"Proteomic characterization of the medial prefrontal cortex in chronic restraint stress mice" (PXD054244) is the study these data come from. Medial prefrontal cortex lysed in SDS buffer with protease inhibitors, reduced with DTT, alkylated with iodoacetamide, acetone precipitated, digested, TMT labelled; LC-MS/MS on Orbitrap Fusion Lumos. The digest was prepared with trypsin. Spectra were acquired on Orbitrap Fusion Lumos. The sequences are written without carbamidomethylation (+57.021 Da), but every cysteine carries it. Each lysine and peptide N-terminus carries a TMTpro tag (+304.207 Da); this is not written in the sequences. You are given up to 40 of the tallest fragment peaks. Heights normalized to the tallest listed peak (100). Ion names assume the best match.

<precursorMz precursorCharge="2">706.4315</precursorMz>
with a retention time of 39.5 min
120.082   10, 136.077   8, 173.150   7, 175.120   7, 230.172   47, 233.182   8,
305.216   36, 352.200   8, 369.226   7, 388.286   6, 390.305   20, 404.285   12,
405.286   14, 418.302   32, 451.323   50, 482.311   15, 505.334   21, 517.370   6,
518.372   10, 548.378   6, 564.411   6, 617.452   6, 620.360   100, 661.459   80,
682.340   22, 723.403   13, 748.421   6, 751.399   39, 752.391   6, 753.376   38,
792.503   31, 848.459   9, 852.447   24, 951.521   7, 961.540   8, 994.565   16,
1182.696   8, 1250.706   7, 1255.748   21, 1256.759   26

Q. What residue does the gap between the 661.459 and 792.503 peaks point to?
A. Gap: 131.044 | Match: methionine (M) | Residue mass: 131.040

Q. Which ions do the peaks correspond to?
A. y1 +K = 451.323; y2 +L = 564.411; y3 +P = 661.459; y4 +M = 792.503; y6 +SD = 994.565; b1 +L = 418.302; b2 +S = 505.334; b3 +D = 620.360; b4 +M = 751.399; b5 +P = 848.459; b6 +L = 961.540; a1 = 390.305; a4 = 723.403; whole tag = 305.216

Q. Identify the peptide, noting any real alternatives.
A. LSDMPLK [near certain, 99%]

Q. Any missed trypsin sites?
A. Zero.